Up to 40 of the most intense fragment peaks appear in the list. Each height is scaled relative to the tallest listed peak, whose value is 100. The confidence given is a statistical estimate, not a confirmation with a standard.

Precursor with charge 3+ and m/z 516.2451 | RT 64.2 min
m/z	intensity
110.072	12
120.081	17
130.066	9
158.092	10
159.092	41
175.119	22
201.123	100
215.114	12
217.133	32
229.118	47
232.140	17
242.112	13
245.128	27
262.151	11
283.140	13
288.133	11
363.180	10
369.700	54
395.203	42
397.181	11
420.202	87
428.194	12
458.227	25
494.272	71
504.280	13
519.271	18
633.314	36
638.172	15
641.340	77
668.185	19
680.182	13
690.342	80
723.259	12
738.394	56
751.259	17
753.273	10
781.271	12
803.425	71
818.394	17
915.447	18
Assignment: GTTWWPGQNVGMGR
Estimated confidence: 99%
Alternative assignments: n/a
Modified residues: none
Molecular formula: C68H99N21O19S
Calculated mass: 1545.7147 Da
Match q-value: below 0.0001
Protein: Large ribosomal subunit protein bL27 (rpmA, A1B9H4)
Location: 42-55
Protein's organism: Paracoccus denitrificans
Assignments:
175.119,y1
232.140,y2
363.180,y3
420.202,y4
519.271,y5
633.314,y6
818.394,y8
915.447,y9
458.227,y9++
158.092,y1-NH3
215.114,y2-NH3
242.112,b3-H2O
428.194,b4-H2O
283.140,int(PGQ)
397.181,int(PGQN)
159.092,immonium W

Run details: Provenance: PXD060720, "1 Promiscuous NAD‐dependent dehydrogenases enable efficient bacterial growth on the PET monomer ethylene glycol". The sample analysed here came from Paracoccus denitrificans SD1. The sample: material: cells. Proteolysis: trypsin. Mass spectrometer Orbitrap Exploris 480, fragmentation HCD.